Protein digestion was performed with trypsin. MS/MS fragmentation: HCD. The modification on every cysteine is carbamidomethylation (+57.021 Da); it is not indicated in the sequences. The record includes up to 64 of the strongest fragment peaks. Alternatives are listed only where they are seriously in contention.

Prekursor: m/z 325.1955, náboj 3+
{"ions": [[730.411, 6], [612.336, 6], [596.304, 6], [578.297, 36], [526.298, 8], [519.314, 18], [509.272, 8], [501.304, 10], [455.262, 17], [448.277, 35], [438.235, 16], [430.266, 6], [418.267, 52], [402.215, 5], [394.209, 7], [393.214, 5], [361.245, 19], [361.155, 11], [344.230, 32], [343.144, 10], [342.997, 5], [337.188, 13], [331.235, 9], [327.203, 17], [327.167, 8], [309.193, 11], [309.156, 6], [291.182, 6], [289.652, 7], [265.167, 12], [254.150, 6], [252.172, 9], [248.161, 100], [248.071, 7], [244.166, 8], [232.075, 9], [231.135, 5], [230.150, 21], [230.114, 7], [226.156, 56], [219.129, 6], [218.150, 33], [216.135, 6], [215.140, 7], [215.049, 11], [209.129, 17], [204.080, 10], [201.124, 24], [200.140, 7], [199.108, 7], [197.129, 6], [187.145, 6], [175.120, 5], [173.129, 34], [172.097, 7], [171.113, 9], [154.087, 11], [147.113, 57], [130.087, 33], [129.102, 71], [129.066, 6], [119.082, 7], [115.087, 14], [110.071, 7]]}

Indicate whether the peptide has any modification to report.
Negative.

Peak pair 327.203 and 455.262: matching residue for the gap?
Gap of 128.059 observed, consistent with residue mass 128.059 for glutamine (Q).

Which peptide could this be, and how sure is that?
KPTQASITK
Estimated confidence: high

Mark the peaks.
y1-18 = 129.102 | y1-17 = 130.087 | y1 = 147.113 | int. PT-28 = 171.113 | int. SI-28 = 173.129 | int. IT-28 = 187.145 | int. IT-18 = 197.129 | int. PT = 199.108 | int. SI = 201.124 | b2-17 = 209.129 | int. IT = 215.140 | b4-18^2 = 219.129 | b2 = 226.156 | int. TQ = 230.114 | y2-18 = 230.150 | y2-17 = 231.135 | y2 = 248.161 | int. PTQ-18 = 309.156 | b3-18 = 309.193 | int. PTQ = 327.167 | b3 = 327.203 | y3 = 361.245 | y4-18 = 430.266 | b4-17 = 438.235 | y4 = 448.277 | b4 = 455.262 | y5-18 = 501.304 | b5-17 = 509.272 | y5 = 519.314 | b5 = 526.298 | b6-17 = 596.304 | y7-18 = 730.411

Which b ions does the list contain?
b2, b3, b4 and b5.

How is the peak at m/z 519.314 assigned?
The peak at m/z 519.314 is y5: the last 5 residues (ASITK), charge 1+.

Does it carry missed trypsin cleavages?
Missed sites: 0.

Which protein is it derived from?
Syntaxin-binding protein 6 (STXBP6, Q8NFX7), residues 56 to 64.